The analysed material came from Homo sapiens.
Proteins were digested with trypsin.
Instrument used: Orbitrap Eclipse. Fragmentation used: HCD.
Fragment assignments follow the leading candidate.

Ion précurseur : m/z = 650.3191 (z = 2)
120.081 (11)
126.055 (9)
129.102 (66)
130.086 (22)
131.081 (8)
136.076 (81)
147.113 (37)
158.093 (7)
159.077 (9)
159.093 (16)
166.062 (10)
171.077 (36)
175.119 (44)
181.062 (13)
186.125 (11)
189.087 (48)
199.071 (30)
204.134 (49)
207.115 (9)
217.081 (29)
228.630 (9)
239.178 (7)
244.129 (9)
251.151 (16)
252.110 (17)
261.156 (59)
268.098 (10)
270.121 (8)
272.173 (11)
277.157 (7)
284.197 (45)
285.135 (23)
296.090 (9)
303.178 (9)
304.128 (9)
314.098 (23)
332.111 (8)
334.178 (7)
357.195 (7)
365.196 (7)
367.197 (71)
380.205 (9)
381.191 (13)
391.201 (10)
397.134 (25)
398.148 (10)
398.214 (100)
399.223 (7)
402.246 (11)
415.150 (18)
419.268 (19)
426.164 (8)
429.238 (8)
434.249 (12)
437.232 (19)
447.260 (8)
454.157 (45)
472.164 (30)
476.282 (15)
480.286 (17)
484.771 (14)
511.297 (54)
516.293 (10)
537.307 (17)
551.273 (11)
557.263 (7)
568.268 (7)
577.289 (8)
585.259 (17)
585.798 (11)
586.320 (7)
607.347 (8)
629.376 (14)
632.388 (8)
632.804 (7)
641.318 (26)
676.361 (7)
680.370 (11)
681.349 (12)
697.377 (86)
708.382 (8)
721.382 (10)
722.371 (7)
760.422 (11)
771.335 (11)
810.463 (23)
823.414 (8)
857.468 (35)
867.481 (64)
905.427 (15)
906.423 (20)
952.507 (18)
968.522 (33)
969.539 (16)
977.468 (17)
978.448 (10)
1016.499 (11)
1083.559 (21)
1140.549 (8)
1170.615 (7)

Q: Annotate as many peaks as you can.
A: 147.113 [y1 +K], 261.156 [y2 +N], 398.214 [y3 +H], 511.297 [y4 +L], 697.377 [y5 +W], 810.463 [y6 +L], 867.481 [y7 +G], 434.249 [y7++], 968.522 [y8 +T], 484.771 [y8++], 1083.559 [y9 +D], 585.798 [y10++ +S], 217.081 [b2 +ES], 332.111 [b3 +D], 129.102 [y1-H2O], 130.086 [y1-NH3], 244.129 [y2-NH3], 380.205 [y3-H2O], 381.191 [y3-NH3], 577.289 [y10-NH3++], 199.071 [b2-H2O], 314.098 [b3-H2O], 415.150 [b4-H2O], 472.164 [b5-H2O], 771.335 [b7-H2O], 568.268 [b10-H2O++], 189.087 [a2], 641.318 [precursor-H2O++], 131.081 [internal-TG-CO], 159.077 [internal-TG], 251.151 [internal-LH], 252.110 [internal-HN], 357.195 [internal-GLW], 365.196 [internal-LHN], 437.232 [internal-WLH], 551.273 [internal-WLHN], 159.093 [immonium W]

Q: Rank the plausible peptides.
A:
  ESDTGLWLHNK: 99%

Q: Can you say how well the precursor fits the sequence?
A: Calculated m/z 650.3200 implies an error of -1.4 ppm.